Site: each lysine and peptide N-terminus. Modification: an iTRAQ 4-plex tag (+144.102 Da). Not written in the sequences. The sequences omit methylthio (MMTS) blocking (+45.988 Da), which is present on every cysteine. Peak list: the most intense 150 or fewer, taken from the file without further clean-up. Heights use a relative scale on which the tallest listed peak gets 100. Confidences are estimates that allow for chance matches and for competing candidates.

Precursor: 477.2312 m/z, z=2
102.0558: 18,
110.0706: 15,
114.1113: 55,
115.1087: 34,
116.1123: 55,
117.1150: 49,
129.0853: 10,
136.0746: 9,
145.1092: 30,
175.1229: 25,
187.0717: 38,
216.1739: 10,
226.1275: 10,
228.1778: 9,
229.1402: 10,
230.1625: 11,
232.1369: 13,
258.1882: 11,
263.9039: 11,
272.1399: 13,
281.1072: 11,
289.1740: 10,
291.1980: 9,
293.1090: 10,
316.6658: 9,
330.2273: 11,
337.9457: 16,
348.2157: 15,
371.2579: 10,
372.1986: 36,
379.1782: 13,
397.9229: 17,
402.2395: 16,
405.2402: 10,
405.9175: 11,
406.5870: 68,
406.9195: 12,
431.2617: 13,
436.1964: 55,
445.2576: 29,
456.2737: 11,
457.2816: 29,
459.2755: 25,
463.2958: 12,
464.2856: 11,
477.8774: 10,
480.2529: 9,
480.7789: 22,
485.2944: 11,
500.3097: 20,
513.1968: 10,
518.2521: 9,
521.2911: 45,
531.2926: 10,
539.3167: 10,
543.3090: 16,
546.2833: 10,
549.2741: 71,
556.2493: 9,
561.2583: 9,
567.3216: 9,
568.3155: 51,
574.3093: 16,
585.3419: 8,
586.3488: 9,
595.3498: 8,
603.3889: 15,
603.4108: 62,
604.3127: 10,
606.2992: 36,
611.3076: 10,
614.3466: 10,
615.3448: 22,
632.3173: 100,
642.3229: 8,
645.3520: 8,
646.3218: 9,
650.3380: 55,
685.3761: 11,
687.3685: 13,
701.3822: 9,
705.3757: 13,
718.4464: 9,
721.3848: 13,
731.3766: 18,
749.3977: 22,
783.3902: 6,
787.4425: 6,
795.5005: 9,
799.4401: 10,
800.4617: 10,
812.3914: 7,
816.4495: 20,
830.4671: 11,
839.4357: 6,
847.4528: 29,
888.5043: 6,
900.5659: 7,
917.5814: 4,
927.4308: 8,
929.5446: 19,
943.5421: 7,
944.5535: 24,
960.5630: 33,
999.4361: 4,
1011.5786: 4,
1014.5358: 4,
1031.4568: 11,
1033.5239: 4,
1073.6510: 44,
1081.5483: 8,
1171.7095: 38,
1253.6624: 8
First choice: SM(+15.99)GLTVEG
Conf.: 0.99
Mods: oxidation on M2 | Elemental formula: C36[13C]3H68N9[15N]O15S | Monoisotopic mass: 952.4657 Da | Matched intensity: 32% | Observed mass: 952.448 Da | Residues the ladder does not order: E7-G8
Peak labels: 102.06 [imm. E]; 114.11 [tag reporter]; 115.11 [tag reporter]; 116.11 [tag reporter]; 117.12 [tag reporter]; 145.11 [whole tag]; 187.07 [y2-H2O]; 232.14 [b1]; 372.20 [b3-CH4SO]; 379.18 [b2]; 436.20 [b3]; 549.27 [b4]; 632.32 [b5-H2O]; 650.34 [b5]; 731.38 [b6-H2O]; 749.40 [b6]

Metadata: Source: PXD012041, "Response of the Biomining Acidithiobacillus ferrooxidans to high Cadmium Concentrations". The sample was sourced from Acidithiobacillus ferrooxidans ATCC 53993. Conditions of this sample: strain: ATCC 53993; material: cells; itraq mix: control (114), adapted to 100 mM CdSO4 (115), 60 min shock in 75 mM CdSO4 (116). Protease used: trypsin. For these measurements the instrument was TripleTOF 5600.